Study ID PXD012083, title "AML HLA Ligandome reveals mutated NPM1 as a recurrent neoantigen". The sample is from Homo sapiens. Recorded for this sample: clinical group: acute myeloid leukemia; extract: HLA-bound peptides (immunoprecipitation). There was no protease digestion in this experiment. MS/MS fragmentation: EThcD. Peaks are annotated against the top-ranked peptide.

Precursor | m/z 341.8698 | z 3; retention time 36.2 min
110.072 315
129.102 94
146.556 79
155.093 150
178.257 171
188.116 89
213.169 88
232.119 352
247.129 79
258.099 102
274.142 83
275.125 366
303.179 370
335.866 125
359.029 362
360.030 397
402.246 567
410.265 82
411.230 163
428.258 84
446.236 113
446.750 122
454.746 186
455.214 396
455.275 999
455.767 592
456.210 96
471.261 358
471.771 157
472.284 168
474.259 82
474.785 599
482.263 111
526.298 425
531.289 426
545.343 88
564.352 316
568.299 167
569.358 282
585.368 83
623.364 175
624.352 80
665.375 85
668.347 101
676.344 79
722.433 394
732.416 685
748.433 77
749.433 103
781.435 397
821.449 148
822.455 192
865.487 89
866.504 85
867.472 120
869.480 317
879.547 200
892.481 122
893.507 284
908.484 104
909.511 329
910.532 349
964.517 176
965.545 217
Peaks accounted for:
623.364	z5+
722.433	z6+
446.750	b7++
303.179	c2+
402.246	c3+
531.289	c4+
668.347	c5+
781.435	c6+
455.275	c7++
879.547	z7+H+
335.866	precursor-H2O+++
110.072	imm. H
Interpretation: ERVEHIKL 0.99
Chemical formula: C45H78N14O13
Calculated mass: 1022.5873 Da
Precursor mass error: +0.3 ppm
Share of listed intensity explained: 28%
Bonds covered: 6 of 7
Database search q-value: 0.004
Protein match: Methylcrotonoyl-CoA carboxylase beta chain, mitochondrial (MCCC2, Q9HCC0)
Order not fixed by the main ion series: E1-R2